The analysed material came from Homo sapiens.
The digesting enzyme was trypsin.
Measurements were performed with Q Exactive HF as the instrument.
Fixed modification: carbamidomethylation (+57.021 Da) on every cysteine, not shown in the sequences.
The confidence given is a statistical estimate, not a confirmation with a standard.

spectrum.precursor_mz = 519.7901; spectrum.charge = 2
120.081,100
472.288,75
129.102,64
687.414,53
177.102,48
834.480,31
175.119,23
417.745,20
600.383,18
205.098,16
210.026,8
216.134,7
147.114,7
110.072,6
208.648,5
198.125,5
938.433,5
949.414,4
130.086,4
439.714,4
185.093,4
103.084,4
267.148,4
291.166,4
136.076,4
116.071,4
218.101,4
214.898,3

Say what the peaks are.
120.081  imm. F
175.119  y1
177.102  a2
185.093  int. PS
198.125  int. SK-H2O
205.098  b2
216.134  int. SK
417.745  y7²⁺
472.288  y4
600.383  y5
687.414  y6
834.480  y7

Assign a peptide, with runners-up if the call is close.
* GFFSKPSLR (confident)

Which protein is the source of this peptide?
Vacuolar protein sorting-associated protein 52 homolog (VPS52, Q8N1B4), residues 331 to 339.